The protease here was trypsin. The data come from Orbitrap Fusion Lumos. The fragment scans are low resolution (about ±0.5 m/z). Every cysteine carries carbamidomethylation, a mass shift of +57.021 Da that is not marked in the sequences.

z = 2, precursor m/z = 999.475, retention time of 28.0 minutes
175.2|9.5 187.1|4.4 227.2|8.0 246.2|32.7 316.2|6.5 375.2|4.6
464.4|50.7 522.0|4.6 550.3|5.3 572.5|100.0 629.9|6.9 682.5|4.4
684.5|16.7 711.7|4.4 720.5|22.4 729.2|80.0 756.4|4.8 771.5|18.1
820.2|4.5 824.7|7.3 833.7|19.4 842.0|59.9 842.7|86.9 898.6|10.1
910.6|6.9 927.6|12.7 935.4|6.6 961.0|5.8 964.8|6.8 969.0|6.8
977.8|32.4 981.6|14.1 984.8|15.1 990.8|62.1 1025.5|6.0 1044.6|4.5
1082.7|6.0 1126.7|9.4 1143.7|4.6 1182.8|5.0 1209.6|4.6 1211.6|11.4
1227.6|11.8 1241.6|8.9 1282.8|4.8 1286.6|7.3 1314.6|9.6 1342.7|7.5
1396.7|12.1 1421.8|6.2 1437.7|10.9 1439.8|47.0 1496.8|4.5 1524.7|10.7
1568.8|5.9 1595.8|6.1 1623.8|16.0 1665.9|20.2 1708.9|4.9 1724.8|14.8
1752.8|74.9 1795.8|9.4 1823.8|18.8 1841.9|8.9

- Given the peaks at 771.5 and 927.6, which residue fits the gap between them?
  Here the gap is 156.1, a match for arginine (R) with its residue mass of 156.1.

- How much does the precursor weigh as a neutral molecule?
  1996.935 Da = 2 × (m/z − 1.00728).

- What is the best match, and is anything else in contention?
  [Acetyl]-SGEPEPTDTDRSPLVEAR
Assignment confidence: near certain, 99%

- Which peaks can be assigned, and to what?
  m/z 572.5: y10^2
m/z 729.2: y13^2
m/z 1752.8: b16
m/z 990.8: p-H2O^2
m/z 842.0: y15^2
m/z 1439.8: y13-NH3
m/z 246.2: y2
m/z 1665.9: y15-NH3
m/z 1823.8: b17
m/z 771.5: y7
m/z 684.5: y6
m/z 1623.8: b15
m/z 1724.8: a16
m/z 927.6: y8
m/z 1227.6: b11
m/z 1524.7: b14
m/z 1314.6: b12
m/z 175.2: y1
m/z 1795.8: a17
m/z 1126.7: y10-NH3
m/z 1241.6: y11-NH3
m/z 1342.7: y12-NH3
m/z 1286.6: a12
m/z 629.9: y11^2
m/z 910.6: y8-NH3
m/z 316.2: b3
m/z 1595.8: a15
m/z 1025.5: y9-NH3
m/z 1568.8: y14-NH3
m/z 522.0: y9^2
m/z 1209.6: b11-H2O
m/z 1143.7: y10
m/z 375.2: y3
m/z 1496.8: a14
m/z 187.1: b2

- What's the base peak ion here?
  Peak m/z 572.5 -> y10^2: the last 10 residues (TDRSPLVEAR), charge 2+.

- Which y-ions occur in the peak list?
  y1, y2, y3, y6, y7, y8, y9, y10, y11, y13 and y15.

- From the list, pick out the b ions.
  b2, b3, b11, b12, b14, b15, b16 and b17.